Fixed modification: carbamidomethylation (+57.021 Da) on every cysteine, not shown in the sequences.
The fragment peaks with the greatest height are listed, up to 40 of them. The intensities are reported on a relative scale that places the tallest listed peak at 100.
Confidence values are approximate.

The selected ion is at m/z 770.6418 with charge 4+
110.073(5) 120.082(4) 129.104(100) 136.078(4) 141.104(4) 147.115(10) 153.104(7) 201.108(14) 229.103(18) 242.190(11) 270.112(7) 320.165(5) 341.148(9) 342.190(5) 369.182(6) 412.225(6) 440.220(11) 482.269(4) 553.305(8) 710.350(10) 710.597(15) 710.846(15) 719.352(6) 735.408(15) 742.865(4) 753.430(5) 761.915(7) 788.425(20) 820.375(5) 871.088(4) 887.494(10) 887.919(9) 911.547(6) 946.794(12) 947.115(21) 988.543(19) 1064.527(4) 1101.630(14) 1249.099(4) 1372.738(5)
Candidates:
#1 IKPMINQIETHPEFPQNELHEFMEK | low
Measured neutral mass: 3078.538 Da
Peak labels:
110.073(5) [imm(H)] 120.082(4) [imm(F)] 129.104(100) [y1-H2O] 136.078(4) [none] 141.104(4) [none] 147.115(10) [y1] 153.104(7) [none] 201.108(14) [none] 229.103(18) [none] 242.190(11) [b2] 270.112(7) [none] 320.165(5) [none] 341.148(9) [none] 342.190(5) [none] 369.182(6) [none] 412.225(6) [none] 440.220(11) [none] 482.269(4) [none] 553.305(8) [none] 710.350(10) [y23++++] 710.597(15) [y23++++ 13C] 710.846(15) [y23++++ 13C2] 719.352(6) [none] 735.408(15) [none] 742.865(4) [none] 753.430(5) [none] 761.915(7) [none] 788.425(20) [none] 820.375(5) [y6] 871.088(4) [none] 887.494(10) [none] 887.919(9) [y14++] 911.547(6) [none] 946.794(12) [y23+++] 947.115(21) [none] 988.543(19) [none] 1064.527(4) [none] 1101.630(14) [none] 1249.099(4) [y20++] 1372.738(5) [none]
Further peaks fit a co-eluting peptide: APGDVLTVGEEVQVK (2+), giving 341.148 b4, 440.220 b5, 553.305 b6, 753.430 b8, 788.425 y7, 887.494 y8, 988.543 y9, 1101.630 y10

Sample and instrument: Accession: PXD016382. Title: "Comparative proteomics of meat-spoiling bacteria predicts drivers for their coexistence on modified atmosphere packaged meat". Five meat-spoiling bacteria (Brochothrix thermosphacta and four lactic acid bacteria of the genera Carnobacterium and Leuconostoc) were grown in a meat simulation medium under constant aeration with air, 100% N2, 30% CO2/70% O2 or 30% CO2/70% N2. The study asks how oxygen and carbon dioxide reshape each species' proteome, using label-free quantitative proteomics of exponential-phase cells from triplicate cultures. Experimental condition: material: bacterial cells; medium: meat simulation medium; time: exponential growth phase. Enzyme: trypsin. Which instrument and fragmentation? Q Exactive HF-X and HCD.